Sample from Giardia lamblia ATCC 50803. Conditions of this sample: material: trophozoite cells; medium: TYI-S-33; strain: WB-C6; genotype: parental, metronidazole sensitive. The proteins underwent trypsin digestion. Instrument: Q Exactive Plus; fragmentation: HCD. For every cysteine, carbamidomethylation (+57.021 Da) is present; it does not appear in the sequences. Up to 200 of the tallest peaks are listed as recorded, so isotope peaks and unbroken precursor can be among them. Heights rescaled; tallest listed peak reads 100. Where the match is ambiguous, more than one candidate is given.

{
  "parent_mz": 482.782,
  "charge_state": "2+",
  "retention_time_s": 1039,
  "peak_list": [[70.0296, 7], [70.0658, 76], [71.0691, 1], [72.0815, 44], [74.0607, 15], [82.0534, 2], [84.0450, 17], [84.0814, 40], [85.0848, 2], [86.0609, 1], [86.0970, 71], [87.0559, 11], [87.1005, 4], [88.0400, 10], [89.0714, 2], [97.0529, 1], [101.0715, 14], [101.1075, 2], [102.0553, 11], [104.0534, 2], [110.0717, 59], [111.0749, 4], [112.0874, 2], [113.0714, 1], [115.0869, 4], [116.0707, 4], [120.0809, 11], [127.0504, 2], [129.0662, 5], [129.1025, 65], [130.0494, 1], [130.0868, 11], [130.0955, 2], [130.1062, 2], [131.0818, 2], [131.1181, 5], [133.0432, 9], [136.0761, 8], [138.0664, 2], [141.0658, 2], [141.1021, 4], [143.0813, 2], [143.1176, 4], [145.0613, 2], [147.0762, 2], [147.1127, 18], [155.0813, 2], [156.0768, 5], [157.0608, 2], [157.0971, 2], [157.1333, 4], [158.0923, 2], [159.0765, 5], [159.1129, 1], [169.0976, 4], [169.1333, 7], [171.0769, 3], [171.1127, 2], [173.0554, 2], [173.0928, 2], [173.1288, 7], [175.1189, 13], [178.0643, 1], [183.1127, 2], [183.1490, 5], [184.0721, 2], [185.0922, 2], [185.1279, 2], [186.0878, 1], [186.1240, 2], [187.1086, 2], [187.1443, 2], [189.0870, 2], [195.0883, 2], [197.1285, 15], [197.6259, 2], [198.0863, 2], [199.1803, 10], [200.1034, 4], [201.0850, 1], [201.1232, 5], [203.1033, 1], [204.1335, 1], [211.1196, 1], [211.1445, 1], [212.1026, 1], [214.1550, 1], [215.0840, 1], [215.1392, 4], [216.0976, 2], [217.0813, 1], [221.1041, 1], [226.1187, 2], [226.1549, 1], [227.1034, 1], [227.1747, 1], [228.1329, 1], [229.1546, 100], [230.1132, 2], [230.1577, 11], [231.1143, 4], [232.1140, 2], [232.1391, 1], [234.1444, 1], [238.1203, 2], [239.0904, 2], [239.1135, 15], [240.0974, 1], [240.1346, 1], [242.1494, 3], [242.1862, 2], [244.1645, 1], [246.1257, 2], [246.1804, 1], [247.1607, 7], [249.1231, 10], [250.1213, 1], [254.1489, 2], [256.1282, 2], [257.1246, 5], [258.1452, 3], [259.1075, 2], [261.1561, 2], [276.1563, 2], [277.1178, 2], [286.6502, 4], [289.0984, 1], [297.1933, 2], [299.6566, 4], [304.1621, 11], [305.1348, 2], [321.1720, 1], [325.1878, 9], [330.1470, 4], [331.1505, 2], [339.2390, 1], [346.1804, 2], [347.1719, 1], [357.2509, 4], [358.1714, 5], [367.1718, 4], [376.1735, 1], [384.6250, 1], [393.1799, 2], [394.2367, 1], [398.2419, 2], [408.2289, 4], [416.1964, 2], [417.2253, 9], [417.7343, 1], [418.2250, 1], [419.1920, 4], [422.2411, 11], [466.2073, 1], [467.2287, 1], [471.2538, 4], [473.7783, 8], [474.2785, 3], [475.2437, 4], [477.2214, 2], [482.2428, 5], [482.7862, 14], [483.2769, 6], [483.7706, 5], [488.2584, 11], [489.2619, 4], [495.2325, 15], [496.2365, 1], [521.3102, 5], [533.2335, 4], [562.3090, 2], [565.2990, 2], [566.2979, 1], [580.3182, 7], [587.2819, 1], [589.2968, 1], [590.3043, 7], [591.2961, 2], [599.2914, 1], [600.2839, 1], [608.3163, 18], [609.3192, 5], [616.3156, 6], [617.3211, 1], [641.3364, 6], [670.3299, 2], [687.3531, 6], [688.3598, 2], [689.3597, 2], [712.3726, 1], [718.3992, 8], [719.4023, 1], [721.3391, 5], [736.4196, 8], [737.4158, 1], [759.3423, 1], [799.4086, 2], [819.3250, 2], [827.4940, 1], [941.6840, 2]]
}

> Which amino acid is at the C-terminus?
Leucine or isoleucine (L/I).

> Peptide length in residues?
Peptide length = 8 residues.

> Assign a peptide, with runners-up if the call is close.
HTQQIKPL
Probability correct: 90%

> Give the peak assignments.
y(2) 229.1546 | y(3) 357.2509 | y(7) 827.4940 | b(2) 239.1135 | b(3) 367.1718 | b(4) 495.2325 | b(5) 608.3163 | b(6) 736.4196 | y(2)-H2O 211.1445 | y(3)-H2O 339.2390 | b(2)-H2O 221.1041 | b(4)-H2O 477.2214 | b(5)-H2O 590.3043 | b(5)-NH3 591.2961 | b(6)-H2O 718.3992 | b(7)-H2O++ 408.2289 | a(2) 211.1196 | a(5) 580.3182 | parent-H2O++ 473.7783 | parent++ 482.7862 | int(TQQ) 358.1714 | int(TQQI) 471.2538 | imm(P) 70.0658 | imm(T) 74.0607 | imm(Q-NH3) 84.0450 | imm(K-NH3) 84.0814 | imm(L/I) 86.0970 | imm(Q) 101.0715 | imm(K) 101.1075 | imm(H) 110.0717 | imm(P) 13C 71.0691 | imm(K-NH3) 13C 85.0848 | imm(L/I) 13C 87.1005 | imm(H) 13C 111.0749 | y(2) 13C 230.1577 | parent-H2O++ 13C 474.2785 | b(4) 13C 496.2365 | b(5) 13C 609.3192 | b(6)-H2O 13C 719.4023

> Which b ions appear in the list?
b2, b3, b4, b5 and b6.

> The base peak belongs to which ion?
The signal at m/z 229.1546 is annotated y(2): the last 2 residues (PL), charge 1+.